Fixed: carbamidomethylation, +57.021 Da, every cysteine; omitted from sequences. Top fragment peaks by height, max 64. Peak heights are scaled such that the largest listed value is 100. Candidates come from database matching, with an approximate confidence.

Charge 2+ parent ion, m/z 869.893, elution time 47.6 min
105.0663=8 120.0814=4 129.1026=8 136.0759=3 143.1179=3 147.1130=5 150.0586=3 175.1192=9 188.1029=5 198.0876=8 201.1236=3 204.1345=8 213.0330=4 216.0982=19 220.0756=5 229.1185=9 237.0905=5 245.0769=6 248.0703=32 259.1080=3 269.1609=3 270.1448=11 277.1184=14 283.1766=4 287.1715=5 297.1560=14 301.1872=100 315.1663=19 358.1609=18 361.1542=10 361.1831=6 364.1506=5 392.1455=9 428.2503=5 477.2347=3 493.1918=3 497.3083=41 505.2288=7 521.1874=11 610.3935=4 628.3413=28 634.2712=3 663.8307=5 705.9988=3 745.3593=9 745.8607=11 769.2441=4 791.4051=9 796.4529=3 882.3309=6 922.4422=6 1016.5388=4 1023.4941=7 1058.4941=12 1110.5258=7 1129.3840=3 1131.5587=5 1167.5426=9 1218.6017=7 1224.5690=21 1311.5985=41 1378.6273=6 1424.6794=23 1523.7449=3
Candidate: SCICSDGYDAIPVPGK
Confidence: 99%
Also possible: none in contention
Mods: only the fixed ones
Formula: C73H115N19O26S2
Matched intensity: 39%
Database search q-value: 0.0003
Source protein: Uncharacterized protein LOC116287167 (LOC116287167, A0A6P8GZS5)
Protein positions: 262-277
Precursor neutral mass: 1737.771 Da
Termini: one end was not made by the enzyme
Order not shown by the fragments: S1-C2, G7-Y8, D9-A10, P12-V13
Ion assignments:
105.0663=8 [?] 120.0814=4 [?] 129.1026=8 [y1-H2O] 136.0759=3 [Imm-Y] 143.1179=3 [?] 147.1130=5 [y1] 150.0586=3 [?] 175.1192=9 [?] 188.1029=5 [?] 198.0876=8 [?] 201.1236=3 [?] 204.1345=8 [y2] 213.0330=4 [?] 216.0982=19 [?] 220.0756=5 [a2] 229.1185=9 [?] 237.0905=5 [?] 245.0769=6 [?] 248.0703=32 [b2] 259.1080=3 [?] 269.1609=3 [?] 270.1448=11 [?] 277.1184=14 [?] 283.1766=4 [y3-H2O] 287.1715=5 [?] 297.1560=14 [?] 301.1872=100 [y3] 315.1663=19 [?] 358.1609=18 [?] 361.1542=10 [b3] 361.1831=6 [?] 364.1506=5 [?] 392.1455=9 [?] 428.2503=5 [?] 477.2347=3 [?] 493.1918=3 [a4] 497.3083=41 [y5] 505.2288=7 [?] 521.1874=11 [b4] 610.3935=4 [y6] 628.3413=28 [?] 634.2712=3 [?] 663.8307=5 [?] 705.9988=3 [?] 745.3593=9 [?] 745.8607=11 [?] 769.2441=4 [?] 791.4051=9 [?] 796.4529=3 [y8] 882.3309=6 [?] 922.4422=6 [?] 1016.5388=4 [y10] 1023.4941=7 [?] 1058.4941=12 [?] 1110.5258=7 [?] 1129.3840=3 [b10] 1131.5587=5 [y11] 1167.5426=9 [?] 1218.6017=7 [y12] 1224.5690=21 [?] 1311.5985=41 [?] 1378.6273=6 [y13] 1424.6794=23 [?] 1523.7449=3 [?]

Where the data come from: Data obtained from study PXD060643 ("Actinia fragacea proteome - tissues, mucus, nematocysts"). Organism: Actinia fragacea. The digest was prepared with trypsin. MS/MS on Q Exactive HF, fragmentation by HCD.